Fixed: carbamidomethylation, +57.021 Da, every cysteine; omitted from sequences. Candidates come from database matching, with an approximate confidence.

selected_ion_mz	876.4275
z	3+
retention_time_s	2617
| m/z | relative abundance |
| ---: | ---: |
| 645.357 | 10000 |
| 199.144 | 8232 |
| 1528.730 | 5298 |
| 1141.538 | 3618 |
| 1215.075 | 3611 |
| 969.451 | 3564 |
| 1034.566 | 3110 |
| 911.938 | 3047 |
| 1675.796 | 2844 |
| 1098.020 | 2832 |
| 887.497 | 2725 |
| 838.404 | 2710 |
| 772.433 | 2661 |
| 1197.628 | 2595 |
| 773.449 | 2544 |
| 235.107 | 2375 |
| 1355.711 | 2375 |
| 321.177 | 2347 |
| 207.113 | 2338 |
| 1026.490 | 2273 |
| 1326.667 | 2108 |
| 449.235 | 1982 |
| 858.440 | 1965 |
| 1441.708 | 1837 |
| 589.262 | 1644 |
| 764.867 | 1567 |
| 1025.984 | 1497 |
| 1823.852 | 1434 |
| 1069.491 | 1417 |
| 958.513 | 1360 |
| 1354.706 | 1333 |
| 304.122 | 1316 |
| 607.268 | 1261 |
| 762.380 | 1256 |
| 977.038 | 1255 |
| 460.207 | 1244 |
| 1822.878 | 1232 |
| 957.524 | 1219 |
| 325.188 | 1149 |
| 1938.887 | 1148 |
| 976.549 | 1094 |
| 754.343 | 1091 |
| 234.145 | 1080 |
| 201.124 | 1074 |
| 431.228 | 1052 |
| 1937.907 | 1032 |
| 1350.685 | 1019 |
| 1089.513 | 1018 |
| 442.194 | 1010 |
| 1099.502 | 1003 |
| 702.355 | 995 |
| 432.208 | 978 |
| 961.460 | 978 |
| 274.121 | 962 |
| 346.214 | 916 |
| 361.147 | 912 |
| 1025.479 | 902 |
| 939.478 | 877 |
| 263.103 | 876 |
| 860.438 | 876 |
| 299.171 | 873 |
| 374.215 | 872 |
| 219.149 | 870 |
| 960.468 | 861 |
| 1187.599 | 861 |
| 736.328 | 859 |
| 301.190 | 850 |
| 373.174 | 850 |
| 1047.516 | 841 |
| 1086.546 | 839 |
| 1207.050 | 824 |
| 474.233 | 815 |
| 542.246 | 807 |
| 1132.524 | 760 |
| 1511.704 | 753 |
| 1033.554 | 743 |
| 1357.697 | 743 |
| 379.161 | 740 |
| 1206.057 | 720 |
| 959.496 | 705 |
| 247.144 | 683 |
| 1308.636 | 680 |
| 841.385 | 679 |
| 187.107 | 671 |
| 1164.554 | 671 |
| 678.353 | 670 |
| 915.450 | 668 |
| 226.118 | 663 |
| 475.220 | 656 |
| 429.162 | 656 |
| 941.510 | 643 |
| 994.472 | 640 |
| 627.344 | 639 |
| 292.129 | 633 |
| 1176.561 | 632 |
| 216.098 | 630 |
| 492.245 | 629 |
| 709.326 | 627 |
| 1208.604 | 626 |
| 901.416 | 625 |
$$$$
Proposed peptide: VVFSGSLDFFSDEYFNKPVQSSK
Match confidence: near certain
PTMs: none | Formula: C122H175N27O38 | Calculated monoisotopic mass: 2626.2591 Da | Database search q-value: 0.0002 | Observed mass: 2626.261 Da | Residues whose order the peaks leave open: G5-S6, P18-V19, S22-K23
Ions assigned:
ion	m/z
y2	234.145
y3	321.177
y4	449.235
y6	645.357
y7	773.449
y8	887.497
y9	1034.566
y10	1197.628
y11	1326.667
y12	1441.708
y13	1528.730
y13++	764.867
y14	1675.796
y14++	838.404
y15	1822.878
y15++	911.938
y16	1937.907
y16++	969.451
y17++	1025.984
y19++	1098.020
y20++	1141.538
y21++	1215.075
b2	199.144
b3	346.214
y4-H2O	431.228
y4-NH3	432.208
y6-H2O	627.344
y13-NH3	1511.704
y19-NH3++	1089.513
y20-H2O++	1132.524
y21-H2O++	1206.057
SL internal	201.124
FS-CO internal	207.113
QS internal	216.098
VF-CO internal	219.149
FS internal	235.107
VF internal	247.144
DF internal	263.103
FSG-H2O internal	274.121
FSG internal	292.129
PVQ internal	325.188
GSLD internal	373.174
FSGS internal	379.161
y17++ iso1	1026.490

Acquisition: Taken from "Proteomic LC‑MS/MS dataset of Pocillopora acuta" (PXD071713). Material from Pocillopora acuta was analysed. The sample: material: whole larvae (pool of 10); time: stage 4 settler. Enzyme: trypsin. Tandem mass spectra were obtained on Q Exactive HF by means of HCD fragmentation.